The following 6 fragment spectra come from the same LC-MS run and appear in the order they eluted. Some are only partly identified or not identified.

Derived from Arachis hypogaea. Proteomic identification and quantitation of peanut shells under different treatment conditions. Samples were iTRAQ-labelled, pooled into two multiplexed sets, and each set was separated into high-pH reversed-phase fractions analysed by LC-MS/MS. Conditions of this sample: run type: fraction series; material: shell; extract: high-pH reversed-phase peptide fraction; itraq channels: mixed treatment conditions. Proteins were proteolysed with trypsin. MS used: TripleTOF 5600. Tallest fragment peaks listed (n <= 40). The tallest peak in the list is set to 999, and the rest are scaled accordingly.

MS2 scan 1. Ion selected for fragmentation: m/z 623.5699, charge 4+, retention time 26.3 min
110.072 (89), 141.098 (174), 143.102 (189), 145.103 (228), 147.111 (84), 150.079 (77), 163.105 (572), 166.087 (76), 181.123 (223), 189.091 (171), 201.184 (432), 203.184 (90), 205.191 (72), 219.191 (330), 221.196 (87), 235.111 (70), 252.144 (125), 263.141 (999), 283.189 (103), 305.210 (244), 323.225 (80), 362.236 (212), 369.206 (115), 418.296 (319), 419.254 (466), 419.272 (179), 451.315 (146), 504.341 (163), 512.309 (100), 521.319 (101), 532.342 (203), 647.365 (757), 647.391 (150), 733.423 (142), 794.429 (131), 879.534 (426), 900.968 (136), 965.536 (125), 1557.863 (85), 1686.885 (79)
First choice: [iTRAQ8plex]-GGLDFTK[iTRAQ8plex]DDENVNSQPF
Probability: 99%
Calculated monoisotopic mass: 2490.2488 Da
Bond coverage: 8 of 16
Order not shown by the fragments: F5-E10, V12-Q15
What each peak is: 166.087 (y1); 263.141 (y2); 362.236 (b1); 419.254 (b2); 504.341 (a3); 532.342 (b3); 647.365 (b4); 900.968 (b11^2+); 1686.885 (b10)

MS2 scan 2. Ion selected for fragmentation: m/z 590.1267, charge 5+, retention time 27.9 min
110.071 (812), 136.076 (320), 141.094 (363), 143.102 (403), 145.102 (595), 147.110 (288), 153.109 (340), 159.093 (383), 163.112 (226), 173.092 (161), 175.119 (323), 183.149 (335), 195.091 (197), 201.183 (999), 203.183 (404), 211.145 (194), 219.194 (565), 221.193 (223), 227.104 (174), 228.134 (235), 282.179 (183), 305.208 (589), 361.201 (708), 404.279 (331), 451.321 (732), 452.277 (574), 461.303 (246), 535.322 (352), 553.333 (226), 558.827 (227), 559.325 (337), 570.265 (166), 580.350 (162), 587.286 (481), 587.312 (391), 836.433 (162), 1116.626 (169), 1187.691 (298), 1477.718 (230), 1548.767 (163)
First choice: [iTRAQ8plex]-FTAATLEHGMNAPIAPK[iTRAQ8plex]PEWR with an M+1 precursor
Probability: 90%
Calculated monoisotopic mass: 2944.5843 Da
Bond coverage: 9 of 20
Order not shown by the fragments: A3-N11, P13-I14, P16-K17, P18-E19
What each peak is: 110.071 (imm. H); 159.093 (imm. W); 175.119 (y1); 282.179 (internal API); 361.201 (y2); 452.277 (b1); 535.322 (b2-H2O); 553.333 (b2); 558.827 (y6^2+); 559.325 (y6^2+ isotope); 570.265 (y4-NH3); 587.286 (y4); 1116.626 (y6); 1187.691 (y7); 1477.718 (b11); 1548.767 (b12)

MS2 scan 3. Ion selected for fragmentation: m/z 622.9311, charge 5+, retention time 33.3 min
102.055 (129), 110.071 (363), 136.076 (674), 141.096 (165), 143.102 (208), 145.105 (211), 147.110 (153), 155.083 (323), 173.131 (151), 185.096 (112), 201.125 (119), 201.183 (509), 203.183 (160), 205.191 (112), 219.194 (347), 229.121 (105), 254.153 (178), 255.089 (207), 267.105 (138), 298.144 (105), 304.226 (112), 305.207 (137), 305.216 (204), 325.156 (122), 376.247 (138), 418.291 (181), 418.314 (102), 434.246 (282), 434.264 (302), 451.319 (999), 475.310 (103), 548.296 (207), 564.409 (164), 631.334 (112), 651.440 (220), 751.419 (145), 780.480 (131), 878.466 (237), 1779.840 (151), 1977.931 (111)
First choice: [iTRAQ8plex]-ENTEGEYSGLEHEVVPGVVESLK[iTRAQ8plex] with an M+1 precursor
Probability: 90%
Calculated monoisotopic mass: 3108.6076 Da
Bond coverage: 6 of 22
Order not shown by the fragments: E1-N2, T3-V15, P16-V19
What each peak is: 102.055 (imm. E); 110.071 (imm. H); 136.076 (imm. Y); 305.216 (tag ion); 451.319 (y1); 548.296 (b2); 564.409 (y2); 631.334 (b3-H2O); 651.440 (y3); 780.480 (y4); 1977.931 (b15)

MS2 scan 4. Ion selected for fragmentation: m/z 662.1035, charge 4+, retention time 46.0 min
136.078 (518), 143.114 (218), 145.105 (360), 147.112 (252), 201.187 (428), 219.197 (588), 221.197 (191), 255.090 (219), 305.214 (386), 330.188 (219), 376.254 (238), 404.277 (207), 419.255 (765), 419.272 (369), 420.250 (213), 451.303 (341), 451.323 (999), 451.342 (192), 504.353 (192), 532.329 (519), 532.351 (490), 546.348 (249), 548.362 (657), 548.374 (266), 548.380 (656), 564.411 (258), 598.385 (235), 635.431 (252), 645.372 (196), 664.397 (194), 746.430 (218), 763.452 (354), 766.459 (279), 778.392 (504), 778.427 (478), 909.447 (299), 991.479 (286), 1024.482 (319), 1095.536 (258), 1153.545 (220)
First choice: [iTRAQ8plex]-NIMDMN[Deamidated]AGLGSFAAAIQSPK[iTRAQ8plex]
Probability: 80%
What each peak is: 305.214 (tag ion); 419.255 (b1); 451.323 (y1); 504.353 (a2); 532.329 (b2); 548.374 (y2); 645.372 (b3-H2O); 746.430 (y4-NH3); 763.452 (y4); 778.392 (b4); 909.447 (b5); 1024.482 (b6)

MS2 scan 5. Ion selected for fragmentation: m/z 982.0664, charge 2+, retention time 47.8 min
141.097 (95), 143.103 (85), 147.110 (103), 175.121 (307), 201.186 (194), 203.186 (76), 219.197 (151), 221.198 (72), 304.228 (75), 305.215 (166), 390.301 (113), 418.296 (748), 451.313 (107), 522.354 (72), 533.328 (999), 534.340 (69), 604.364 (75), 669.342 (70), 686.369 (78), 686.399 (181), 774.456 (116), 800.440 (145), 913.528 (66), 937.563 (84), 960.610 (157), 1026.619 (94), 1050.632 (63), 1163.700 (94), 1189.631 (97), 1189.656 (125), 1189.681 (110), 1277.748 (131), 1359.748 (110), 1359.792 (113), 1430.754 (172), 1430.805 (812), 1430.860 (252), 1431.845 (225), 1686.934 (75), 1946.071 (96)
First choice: [iTRAQ8plex]-IN[Deamidated]AGIYLLNPSVLN[Deamidated]R
Probability: 99%
Calculated monoisotopic mass: 1962.1093 Da
Bond coverage: 9 of 14
Order not shown by the fragments: G4-I5, P10-N14
What each peak is: 175.121 (y1); 305.215 (tag ion); 390.301 (a1); 418.296 (b1); 533.328 (b2); 604.364 (b3); 686.399 (y6); 774.456 (b5); 800.440 (y7); 913.528 (y8); 1026.619 (y9); 1050.632 (b7); 1163.700 (b8); 1189.656 (y10); 1277.748 (b9); 1359.748 (y12); 1430.805 (y13)

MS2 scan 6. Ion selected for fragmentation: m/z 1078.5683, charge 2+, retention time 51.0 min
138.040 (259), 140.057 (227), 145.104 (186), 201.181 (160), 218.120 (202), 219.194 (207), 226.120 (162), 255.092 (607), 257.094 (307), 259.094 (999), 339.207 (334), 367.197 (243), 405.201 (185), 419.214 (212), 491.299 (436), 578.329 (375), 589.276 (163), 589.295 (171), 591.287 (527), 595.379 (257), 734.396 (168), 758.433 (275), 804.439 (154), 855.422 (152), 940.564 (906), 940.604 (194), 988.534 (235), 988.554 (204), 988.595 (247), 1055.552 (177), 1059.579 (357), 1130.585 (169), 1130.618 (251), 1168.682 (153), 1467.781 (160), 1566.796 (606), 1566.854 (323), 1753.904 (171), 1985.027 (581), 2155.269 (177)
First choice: [iTRAQ8plex]-WSPELAAAC[Carbamidomethyl]EVWK[iTRAQ8plex] with an M+1 precursor
Probability: 45%
What each peak is: 491.299 (b1); 578.329 (b2); 988.534 (b6); 1059.579 (b7); 1130.618 (b8)